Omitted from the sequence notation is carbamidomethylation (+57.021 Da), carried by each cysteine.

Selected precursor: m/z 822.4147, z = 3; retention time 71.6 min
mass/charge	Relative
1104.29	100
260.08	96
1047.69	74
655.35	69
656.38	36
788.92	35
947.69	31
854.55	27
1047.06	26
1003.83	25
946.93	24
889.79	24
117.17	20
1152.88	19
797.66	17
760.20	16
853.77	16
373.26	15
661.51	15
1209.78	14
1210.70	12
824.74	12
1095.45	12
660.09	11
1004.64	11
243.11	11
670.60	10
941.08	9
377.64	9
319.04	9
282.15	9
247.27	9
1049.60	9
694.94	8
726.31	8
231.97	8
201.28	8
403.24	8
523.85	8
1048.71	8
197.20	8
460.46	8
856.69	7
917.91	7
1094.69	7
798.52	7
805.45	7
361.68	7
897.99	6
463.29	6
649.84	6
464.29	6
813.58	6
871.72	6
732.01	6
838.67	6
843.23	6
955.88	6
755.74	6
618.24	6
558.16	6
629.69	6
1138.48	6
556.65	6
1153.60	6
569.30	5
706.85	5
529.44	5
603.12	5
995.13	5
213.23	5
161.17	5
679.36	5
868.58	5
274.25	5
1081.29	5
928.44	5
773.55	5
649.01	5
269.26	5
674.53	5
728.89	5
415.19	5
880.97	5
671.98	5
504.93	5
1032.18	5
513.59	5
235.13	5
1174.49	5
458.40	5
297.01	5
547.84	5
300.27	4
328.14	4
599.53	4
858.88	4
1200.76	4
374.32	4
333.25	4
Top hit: VCISLDAMGGDHGPTTVVPGAAIAR
ID confidence: confident
Mods: only the fixed ones
Formula: C104H173N31O34S2
Explained intensity: 34%
Cleavages seen: 11 of 24
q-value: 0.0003
Source protein: Phosphate acyltransferase (plsX, A0AAX3WL12)
Residues the ladder does not order: V1-C2, A7-G9, G10-H12, P14-T16, P19-R25
Peak labels:
mz,ion
655.35,y7
853.77,y9 +VV
1152.88,y12 +PTT
1209.78,y13 +G
760.20,y16(2+) +GDH
889.79,y19(2+) +AMG
946.93,y20(2+) +D
1003.83,y21(2+) +L
1047.06,y22(2+) +S
260.08,b2 +VC
373.26,b3 +I
460.46,b4 +S
856.69,b17(2+)
374.32,b3+i
656.38,y7+i
1210.70,y13+i

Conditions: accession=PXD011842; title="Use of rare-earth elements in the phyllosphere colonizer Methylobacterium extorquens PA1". The sample was prepared from Methylorubrum extorquens PA1. Sample details: strain: PA1; material: bacterial cells. The proteins underwent trypsin digestion. Acquisition details: instrument Orbitrap Fusion, fragmentation HCD. Fragment tolerance: 0.5 m/z.